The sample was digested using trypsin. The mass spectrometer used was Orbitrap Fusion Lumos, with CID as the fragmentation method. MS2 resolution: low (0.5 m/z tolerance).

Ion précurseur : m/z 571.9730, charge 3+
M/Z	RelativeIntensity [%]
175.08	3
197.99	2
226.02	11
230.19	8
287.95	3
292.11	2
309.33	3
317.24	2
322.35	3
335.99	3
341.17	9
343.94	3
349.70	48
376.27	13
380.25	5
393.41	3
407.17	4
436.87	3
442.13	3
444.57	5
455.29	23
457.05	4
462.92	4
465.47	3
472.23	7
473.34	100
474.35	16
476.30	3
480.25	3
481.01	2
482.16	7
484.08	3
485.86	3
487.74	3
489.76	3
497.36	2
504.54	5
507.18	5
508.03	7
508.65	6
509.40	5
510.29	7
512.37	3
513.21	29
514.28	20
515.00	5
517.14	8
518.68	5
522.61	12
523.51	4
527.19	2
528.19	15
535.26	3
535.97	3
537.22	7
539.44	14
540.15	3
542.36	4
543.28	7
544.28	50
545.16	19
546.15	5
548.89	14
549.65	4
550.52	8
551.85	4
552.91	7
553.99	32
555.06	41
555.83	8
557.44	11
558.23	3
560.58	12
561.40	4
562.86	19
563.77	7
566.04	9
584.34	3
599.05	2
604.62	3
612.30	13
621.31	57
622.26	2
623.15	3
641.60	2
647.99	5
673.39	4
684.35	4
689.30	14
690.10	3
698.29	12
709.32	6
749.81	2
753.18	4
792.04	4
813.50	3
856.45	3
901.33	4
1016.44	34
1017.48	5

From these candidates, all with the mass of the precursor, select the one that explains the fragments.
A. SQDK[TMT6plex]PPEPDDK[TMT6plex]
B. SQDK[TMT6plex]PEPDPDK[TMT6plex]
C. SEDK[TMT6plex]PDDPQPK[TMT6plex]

Answer: C, SEDK[TMT6plex]PDDPQPK[TMT6plex]. Matches among the b and y ions: 8 for A, 7 for B and 15 for C.

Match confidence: 99%
Interpreted peaks: 376.27 (y1), 473.34 (y2), 698.29 (y4), 349.70 (y4^2+), 813.50 (y5), 407.17 (y5^2+), 513.21 (y7^2+), 689.30 (b4), 901.33 (b6), 1016.44 (b7), 557.44 (b8^2+), 621.31 (b9^2+), 455.29 (y2-H2O), 584.34 (y3-NH3), 612.30 (b9-H2O^2+), 566.04 (precursor-H2O^3+), 474.35 (y2 isotope), 690.10 (b4 isotope), 1017.48 (b7 isotope)